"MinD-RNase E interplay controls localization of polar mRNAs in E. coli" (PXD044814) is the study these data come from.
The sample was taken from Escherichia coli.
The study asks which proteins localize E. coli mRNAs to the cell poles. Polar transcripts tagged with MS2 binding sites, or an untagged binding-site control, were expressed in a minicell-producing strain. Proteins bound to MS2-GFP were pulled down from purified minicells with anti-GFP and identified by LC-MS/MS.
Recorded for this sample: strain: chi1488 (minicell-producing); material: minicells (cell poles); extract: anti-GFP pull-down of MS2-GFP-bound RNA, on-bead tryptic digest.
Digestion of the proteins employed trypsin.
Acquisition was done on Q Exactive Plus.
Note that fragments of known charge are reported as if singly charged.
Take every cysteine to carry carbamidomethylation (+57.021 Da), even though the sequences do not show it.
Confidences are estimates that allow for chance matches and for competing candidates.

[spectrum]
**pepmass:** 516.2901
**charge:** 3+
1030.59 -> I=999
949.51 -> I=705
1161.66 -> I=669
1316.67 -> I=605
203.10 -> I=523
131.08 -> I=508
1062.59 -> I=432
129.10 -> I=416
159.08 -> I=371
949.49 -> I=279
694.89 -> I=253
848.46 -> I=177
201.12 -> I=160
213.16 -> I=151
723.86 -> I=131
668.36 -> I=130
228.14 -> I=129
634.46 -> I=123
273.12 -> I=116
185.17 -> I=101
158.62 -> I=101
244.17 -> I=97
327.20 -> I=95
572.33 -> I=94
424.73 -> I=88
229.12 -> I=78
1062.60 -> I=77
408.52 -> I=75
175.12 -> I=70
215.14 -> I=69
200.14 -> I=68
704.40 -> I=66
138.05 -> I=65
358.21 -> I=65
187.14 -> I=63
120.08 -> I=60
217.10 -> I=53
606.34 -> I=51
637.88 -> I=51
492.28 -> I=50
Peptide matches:
1) SAGGIVLTGSAAAKSTR | 99%
Modifications: none
Monoisotopic mass: 1545.8475 Da
Precursor mass error: +0.6 ppm
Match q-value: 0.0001
Protein match: Co-chaperonin GroES (groES, P0A6G1)
Taxon: Escherichia coli
Precursor neutral mass: 1545.848 Da
Ion assignments:
175.12: y(1)
704.40: y(7)
848.46: y(9)
424.73: y(9) 2+
949.51: y(10)
1062.59: y(11)
1161.66: y(12)
637.88: y(13) 2+
694.89: y(15) 2+
159.08: b(2)
273.12: b(4)
572.33: y(12)-H2O 2+
131.08: a(2)
185.17: internal IV-CO
187.14: internal LT-CO
200.14: internal AK
213.16: internal IV
215.14: internal LT
228.14: internal GGI
327.20: internal GGIV
358.21: internal AAKS